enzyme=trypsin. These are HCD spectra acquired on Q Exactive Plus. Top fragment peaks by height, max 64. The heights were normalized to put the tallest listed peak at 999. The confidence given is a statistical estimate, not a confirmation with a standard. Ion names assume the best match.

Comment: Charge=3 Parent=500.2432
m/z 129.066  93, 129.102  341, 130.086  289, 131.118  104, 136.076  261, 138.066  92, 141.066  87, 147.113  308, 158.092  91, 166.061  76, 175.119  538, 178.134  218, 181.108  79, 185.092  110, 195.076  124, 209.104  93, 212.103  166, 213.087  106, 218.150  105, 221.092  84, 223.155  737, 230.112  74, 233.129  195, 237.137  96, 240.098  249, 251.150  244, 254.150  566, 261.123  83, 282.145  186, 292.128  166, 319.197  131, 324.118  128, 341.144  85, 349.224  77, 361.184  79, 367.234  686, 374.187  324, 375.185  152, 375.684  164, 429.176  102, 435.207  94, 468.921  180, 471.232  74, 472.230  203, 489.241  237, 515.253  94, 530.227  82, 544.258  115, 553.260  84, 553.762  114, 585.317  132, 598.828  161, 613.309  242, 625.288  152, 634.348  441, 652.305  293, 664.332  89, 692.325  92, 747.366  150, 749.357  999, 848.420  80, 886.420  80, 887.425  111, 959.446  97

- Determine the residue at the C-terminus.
  R = arginine.

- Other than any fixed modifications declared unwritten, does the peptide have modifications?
  No, none to report.

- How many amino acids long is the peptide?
  13 residues long.

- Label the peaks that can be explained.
  y1 175.119; y3 361.184; y4 489.241; y5 652.305; y6 749.357; y6^2 375.185; y7 886.420; b2 251.150; b4 471.232; b6 613.309; b7^2 375.684; y1-NH3 158.092; a2 223.155; a6 585.317; GYA internal 292.128; immonium Y 136.076

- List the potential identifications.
  HIGYAAHPYQADR (0.99)

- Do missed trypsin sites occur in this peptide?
  None.

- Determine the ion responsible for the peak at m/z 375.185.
  m/z 375.185 represents y6^2, namely the last 6 residues (PYQADR), charge 2+.